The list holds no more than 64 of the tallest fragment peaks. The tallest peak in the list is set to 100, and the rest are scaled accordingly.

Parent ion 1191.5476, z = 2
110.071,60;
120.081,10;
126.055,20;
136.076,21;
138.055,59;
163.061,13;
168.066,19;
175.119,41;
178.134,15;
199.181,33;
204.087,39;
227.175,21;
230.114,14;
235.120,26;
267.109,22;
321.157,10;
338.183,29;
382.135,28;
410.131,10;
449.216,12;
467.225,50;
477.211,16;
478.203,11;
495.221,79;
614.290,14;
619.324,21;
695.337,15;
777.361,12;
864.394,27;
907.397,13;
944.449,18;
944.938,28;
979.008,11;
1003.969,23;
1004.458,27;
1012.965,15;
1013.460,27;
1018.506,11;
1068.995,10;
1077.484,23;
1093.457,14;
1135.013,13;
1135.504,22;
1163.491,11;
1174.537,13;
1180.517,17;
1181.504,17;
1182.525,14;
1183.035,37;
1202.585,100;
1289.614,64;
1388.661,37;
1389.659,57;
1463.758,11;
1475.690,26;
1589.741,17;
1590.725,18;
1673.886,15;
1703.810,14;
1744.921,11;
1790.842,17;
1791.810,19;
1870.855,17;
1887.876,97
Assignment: LN(deam)EHPSNNWSPQLSYFEYR
Conf.: 0.98
Runners-up: none
Chemical formula: C108H148N28O34
Calculated monoisotopic mass: 2381.0713 Da
Explained intensity: 67%
Backbone bonds with an ion: 16 of 18
Taxon: Homo sapiens
Peak assignments: 110.071 -> Imm-H, 120.081 -> Imm-F, 136.076 -> Imm-Y, 175.119 -> y1, 235.120 -> int(HP), 267.109 -> int(EH), 321.157 -> y2-NH3, 338.183 -> y2, 382.135 -> int(N(deam)EH), 449.216 -> y3-H2O, 467.225 -> y3, 477.211 -> b4-H2O, 495.221 -> b4, 614.290 -> y4, 777.361 -> y5, 864.394 -> y6, 907.397 -> b8, 944.449 -> y15 2+, 1003.969 -> y16-H2O 2+, 1004.458 -> y16-NH3 2+, 1012.965 -> y16 2+, 1013.460 -> y16 2+ isotope, 1068.995 -> y17-NH3 2+, 1077.484 -> y17 2+, 1093.457 -> b9, 1135.013 -> y18 2+, 1135.504 -> y18 2+ isotope, 1163.491 -> b10-NH3, 1180.517 -> b10, 1182.525 -> precursor-H2O 2+, 1183.035 -> precursor-NH3 2+, 1202.585 -> y9, 1289.614 -> y10, 1475.690 -> y11, 1589.741 -> y12, 1703.810 -> y13, 1790.842 -> y14, 1870.855 -> y15-NH3, 1887.876 -> y15

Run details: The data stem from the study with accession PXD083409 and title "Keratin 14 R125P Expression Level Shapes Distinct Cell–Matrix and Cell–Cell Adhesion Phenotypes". Sample: Homo sapiens. The peptides result from digestion with trypsin. Data were collected on Q Exactive HF.